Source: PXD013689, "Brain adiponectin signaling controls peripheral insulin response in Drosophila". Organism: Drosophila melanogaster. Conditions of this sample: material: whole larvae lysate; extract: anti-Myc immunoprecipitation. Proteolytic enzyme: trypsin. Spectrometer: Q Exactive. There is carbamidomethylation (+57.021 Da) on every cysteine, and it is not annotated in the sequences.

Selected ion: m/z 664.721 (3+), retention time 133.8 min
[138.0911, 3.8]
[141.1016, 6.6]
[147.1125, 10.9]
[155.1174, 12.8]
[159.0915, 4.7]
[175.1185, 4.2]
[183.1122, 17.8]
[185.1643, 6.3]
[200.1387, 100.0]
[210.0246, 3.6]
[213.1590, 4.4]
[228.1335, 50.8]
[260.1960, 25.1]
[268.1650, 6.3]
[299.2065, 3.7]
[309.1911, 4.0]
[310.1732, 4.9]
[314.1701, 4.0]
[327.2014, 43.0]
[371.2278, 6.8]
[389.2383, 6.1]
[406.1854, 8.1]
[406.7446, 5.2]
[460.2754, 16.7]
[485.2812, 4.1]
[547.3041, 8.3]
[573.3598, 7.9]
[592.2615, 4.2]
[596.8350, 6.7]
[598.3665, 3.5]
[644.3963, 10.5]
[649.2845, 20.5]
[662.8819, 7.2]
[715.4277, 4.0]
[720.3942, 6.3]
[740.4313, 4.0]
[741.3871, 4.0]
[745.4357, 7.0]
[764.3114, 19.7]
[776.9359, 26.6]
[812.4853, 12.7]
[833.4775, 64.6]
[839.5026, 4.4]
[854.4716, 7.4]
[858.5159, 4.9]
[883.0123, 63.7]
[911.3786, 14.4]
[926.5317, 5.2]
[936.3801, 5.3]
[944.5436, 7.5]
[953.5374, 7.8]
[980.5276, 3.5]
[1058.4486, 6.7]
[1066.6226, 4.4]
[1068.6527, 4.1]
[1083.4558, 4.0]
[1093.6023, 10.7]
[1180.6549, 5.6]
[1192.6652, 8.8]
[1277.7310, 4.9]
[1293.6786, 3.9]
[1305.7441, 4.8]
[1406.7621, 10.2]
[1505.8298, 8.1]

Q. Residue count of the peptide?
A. The peptide is 18 residues long.

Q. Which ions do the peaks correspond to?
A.
m/z 147.1125: y1
m/z 260.1960: y2
m/z 389.2383: y3
m/z 460.2754: y4
m/z 573.3598: y5
m/z 644.3963: y6
m/z 715.4277: y7
m/z 812.4853: y8
m/z 406.7446: y8(2+)
m/z 926.5317: y9
m/z 662.8819: y12(2+)
m/z 720.3942: y13(2+)
m/z 776.9359: y14(2+)
m/z 833.4775: y15(2+)
m/z 883.0123: y16(2+)
m/z 228.1335: b2
m/z 327.2014: b3
m/z 1066.6226: b9
m/z 1180.6549: b10
m/z 371.2278: y3-H2O
m/z 309.1911: b3-H2O
m/z 310.1732: b3-NH3
m/z 200.1387: a2
m/z 299.2065: a3
m/z 185.1643: internal LV-CO
m/z 213.1590: internal LV
m/z 314.1701: internal IAE

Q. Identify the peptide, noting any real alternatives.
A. NLVILDRIENPAAIAELK
Estimated probability: 0.99

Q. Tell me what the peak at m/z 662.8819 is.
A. m/z 662.8819, ion y12(2+), the last 12 residues (RIENPAAIAELK), charge 2+.

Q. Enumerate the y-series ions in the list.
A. y1, y2, y3, y4, y5, y6, y7, y8, y9, y12, y13, y14, y15 and y16.